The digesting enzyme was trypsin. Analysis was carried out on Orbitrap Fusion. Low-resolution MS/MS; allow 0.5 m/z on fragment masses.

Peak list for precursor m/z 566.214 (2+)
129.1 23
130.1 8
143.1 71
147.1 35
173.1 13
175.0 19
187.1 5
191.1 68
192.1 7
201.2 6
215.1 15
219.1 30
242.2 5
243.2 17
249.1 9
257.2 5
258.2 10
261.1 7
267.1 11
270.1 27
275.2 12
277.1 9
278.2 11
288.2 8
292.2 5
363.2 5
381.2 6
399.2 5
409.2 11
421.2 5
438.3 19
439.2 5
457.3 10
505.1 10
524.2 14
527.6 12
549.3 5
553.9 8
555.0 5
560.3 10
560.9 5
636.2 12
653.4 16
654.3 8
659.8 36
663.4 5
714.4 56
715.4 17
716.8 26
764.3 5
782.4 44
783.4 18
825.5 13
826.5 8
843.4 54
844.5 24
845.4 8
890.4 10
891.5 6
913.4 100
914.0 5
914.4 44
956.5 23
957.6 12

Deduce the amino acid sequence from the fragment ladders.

In neutral form, the 2+ precursor at m/z 566.214 has a mass of 1130.413 Da.

For the y series, read from the C-terminus and start from water plus a proton (19.018):
y1 147.1: +128.1 = K/Q
y2 278.2: +131.1 = M
y3 409.2: +131.0 = M
y4 524.2: +115.0 = D
y5 653.4: +129.2 = E
y6 782.4: +129.0 = E
y7 913.4: +131.0 = M
From the end of the y ladder to the whole peptide (MH+): 218.0 = maybe A + F, or A + M(+15.99), or M + S; order not shown

Sequence with mass gaps: [218.0]MEEDMM(K/Q).

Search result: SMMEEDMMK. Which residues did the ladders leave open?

The gap of 218.0 is SM, calculated 218.073.
The peptide's calculated mass is 1130.412 Da.

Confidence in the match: 99%
Matched peaks:
* 129.1 = y1-18
* 147.1 = y1
* 191.1 = a2
* 201.2 = b2-18
* 219.1 = b2
* 261.1 = y2-17
* 278.2 = y2
* 409.2 = y3
* 457.3 = y7^2+
* 524.2 = y4
* 636.2 = y5-17
* 653.4 = y5
* 654.3 = y5 13C
* 764.3 = y6-18
* 782.4 = y6
* 783.4 = y6 13C
* 913.4 = y7